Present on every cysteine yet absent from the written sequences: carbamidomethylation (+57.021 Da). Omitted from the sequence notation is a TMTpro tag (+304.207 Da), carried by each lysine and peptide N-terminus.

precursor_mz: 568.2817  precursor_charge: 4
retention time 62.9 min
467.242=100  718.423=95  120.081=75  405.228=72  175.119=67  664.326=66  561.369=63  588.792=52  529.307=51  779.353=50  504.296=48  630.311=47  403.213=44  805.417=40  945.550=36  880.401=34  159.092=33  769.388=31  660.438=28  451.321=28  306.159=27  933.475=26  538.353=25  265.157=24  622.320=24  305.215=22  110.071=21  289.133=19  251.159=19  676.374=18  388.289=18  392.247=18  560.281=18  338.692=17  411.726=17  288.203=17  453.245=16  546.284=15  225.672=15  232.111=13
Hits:
1) SHFEQWGTLTDCVVMR	very strong
Chemical formula: C93[13C]7H153N25[15N]2O29S2
Calculated monoisotopic mass: 2269.0944 Da
Error: +1.4 ppm
Backbone bonds with an ion: 14 of 15
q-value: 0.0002
Neutral mass: 2269.098 Da
Stretches of unproven order: T8-L9
Ions assigned: b5^2 (467.24); immonium F (120.08); y3 (405.23); y1 (175.12); y5 (664.33); b7^2 (588.79); b2 (529.31); y6 (779.35); y4 (504.30); b8-H2O^2 (630.31); b4^2 (403.21); b4 (805.42); y7 (880.40); immonium W (159.09); y2 (306.16); b5 (933.48); b2^2 (265.16); tag ion (305.22); immonium H (110.07); y2-NH3 (289.13); b3 (676.37); b1 (392.25); b6^2 (560.28); b3^2 (338.69)

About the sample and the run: Sample species: Homo sapiens. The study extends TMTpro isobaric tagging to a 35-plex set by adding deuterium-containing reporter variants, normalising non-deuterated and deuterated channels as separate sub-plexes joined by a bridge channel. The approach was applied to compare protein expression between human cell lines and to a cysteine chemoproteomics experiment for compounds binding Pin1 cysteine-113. The sample: material: cells. Proteins were cut into peptides with trypsin. Fragmented by HCD.